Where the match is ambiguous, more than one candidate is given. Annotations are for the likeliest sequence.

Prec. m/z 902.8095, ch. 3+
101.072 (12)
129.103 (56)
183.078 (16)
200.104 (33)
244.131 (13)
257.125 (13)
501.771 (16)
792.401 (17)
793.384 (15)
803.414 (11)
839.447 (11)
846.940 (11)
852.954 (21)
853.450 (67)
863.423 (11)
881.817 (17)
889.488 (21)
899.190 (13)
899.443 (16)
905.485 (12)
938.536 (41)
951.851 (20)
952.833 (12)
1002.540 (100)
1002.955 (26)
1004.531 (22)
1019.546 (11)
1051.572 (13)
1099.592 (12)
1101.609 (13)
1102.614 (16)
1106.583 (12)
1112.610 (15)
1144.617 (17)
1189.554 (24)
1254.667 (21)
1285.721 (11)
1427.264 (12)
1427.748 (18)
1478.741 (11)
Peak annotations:
* 1002.540 = y9
* 129.103 = y1-H2O
* 938.536 = y9-CH4SO
* 200.104 = b2
* 852.954 = b16²⁺
* 792.401 = y7
* 501.771 = y9²⁺
* 183.078 = b2-NH3
* 1102.614 = y10 iso1
* 244.131 = SVG internal
* 257.125 = b3
* 1101.609 = y10
* 101.072 = Imm-Q
* 905.485 = y8
* 1106.583 = b21-NH3²⁺
* 803.414 = b15²⁺
Top candidate: AQGYSVGKSLLEEDKVPLAQDLM[Oxidation]AK
Assignment confidence: highly likely
Molecular formula: C118H196N30O40S; Calculated monoisotopic mass: 2705.3946 Da; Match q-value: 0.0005; Source protein: Phosphoglycerate kinase (pgk, A0A8S0WDY2); Residues: 229-253; Protein's organism: Acididesulfobacillus acetoxydans; Order not shown by the fragments: A1-Q2, Y4-K15, A19-K25

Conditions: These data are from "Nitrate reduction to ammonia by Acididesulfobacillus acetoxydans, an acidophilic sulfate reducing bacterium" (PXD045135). The sample is from Acididesulfobacillus acetoxydans. Sample conditions: strain: DSM 29876; material: cells; medium: anoxic basal medium with glycerol and yeast extract; time: mid-exponential phase; treatment: sulfate as electron acceptor (20 mM sulfate). The sample was digested using trypsin. The fragmentation method was HCD, and the measurements were made on Orbitrap Exploris 480.